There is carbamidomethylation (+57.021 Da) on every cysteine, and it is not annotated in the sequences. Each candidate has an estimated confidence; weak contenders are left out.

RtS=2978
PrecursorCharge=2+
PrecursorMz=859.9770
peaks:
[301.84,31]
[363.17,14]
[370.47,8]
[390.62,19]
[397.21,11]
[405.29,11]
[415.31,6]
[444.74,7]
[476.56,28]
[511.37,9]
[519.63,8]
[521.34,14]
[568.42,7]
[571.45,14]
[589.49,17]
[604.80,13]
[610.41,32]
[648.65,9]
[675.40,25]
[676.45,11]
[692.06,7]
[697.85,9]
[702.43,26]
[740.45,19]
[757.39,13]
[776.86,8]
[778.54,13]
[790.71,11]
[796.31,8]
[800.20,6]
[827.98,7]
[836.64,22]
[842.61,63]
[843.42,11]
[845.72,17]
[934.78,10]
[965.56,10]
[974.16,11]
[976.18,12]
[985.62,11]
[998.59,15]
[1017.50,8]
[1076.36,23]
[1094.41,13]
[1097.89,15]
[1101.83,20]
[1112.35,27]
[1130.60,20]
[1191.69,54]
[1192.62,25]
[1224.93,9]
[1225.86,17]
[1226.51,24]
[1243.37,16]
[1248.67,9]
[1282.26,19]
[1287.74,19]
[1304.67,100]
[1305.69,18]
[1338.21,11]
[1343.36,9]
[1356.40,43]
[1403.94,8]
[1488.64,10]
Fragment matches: 301.84: b3, 363.17: y3, 397.21: b4-18, 415.31: b4, 589.49: y5, 702.43: y6, 740.45: b7-17, 757.39: b7, 1017.50: b9, 1076.36: y9, 1130.60: b10, 1191.69: y10, 1192.62: y10 M+1, 1226.51: b11-17, 1287.74: y11-17, 1304.67: y11, 1305.69: y11 M+1, 1488.64: y13
Top candidate: MVAILDNPYILITDK
Conf.: very high
Molecular formula: C79H131N17O23S | Precursor error: +4.1 ppm | Cleavages seen: 9 of 14 | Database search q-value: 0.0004 | From protein: Chaperonin GroEL (groL, A0A1F2PEH1) | Residues: 209-223 | Order not shown by the fragments: M1-V2, P8-Y9, T13-K15

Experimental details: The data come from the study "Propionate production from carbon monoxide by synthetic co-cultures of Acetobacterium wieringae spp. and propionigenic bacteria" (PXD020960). The study's record names Acetobacterium wieringae and Anaerotignum neopropionicum DSM 3847. Sample details: strain: Acetobacterium wieringae strain JM + Anaerotignum neopropionicum DSM 3847; material: cell pellet; treatment: carbon monoxide with 20 mM acetate; medium: basal medium with 1 mM formate, 0.1 g/L yeast extract, 20 mM acetate, CO/N2/CO2 (50:30:20) headspace; time: day 15; extract: SDS lysate, in-gel trypsin digest; fraction: gel slice 2. Digested with trypsin. Which instrument and fragmentation? LTQ Orbitrap and CID. Fragment masses are of low resolution, good to about 0.5 m/z.